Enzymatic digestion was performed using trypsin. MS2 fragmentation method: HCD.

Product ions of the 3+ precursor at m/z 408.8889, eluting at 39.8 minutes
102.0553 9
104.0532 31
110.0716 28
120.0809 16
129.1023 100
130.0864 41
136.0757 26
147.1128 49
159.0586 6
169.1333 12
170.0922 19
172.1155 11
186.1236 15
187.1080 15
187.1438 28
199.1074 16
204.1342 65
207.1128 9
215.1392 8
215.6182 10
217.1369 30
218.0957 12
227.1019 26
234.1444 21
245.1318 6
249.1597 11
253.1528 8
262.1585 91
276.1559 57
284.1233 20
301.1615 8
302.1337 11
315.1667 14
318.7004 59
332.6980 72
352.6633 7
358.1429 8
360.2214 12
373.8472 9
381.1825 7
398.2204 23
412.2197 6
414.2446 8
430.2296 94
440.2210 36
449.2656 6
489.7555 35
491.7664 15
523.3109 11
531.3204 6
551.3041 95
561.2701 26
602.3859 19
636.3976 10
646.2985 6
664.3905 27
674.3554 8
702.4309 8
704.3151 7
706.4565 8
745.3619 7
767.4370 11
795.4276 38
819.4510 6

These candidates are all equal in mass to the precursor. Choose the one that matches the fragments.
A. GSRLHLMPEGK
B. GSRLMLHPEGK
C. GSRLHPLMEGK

A fits best. Ion matches (b and y): 14 for A, 8 for B and 7 for C.

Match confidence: very high, 99%
Ions assigned: 129.1023 [y1-18], 551.3041 [b5], 430.2296 [y4], 332.6980 [b6^2], 204.1342 [y2], 276.1559 [b5^2], 147.1128 [y1], 130.0864 [y1-17], 795.4276 [b7], 104.0532 [imm. M], 217.1369 [int LM-28], 110.0716 [imm. H], 664.3905 [b6], 561.2701 [y5], 227.1019 [int PE], 398.2204 [b7^2], 284.1233 [int PEG], 199.1074 [int PE-28], 187.1080 [y2-17], 186.1236 [y2-18], 315.1667 [y3-18], 523.3109 [a5], 767.4370 [a7], 215.6182 [y4^2], 636.3976 [a6], 102.0553 [imm. E], 358.1429 [int MPE], 674.3554 [y6], 301.1615 [b3], 414.2446 [b4], 412.2197 [y4-18], 245.1318 [int LM]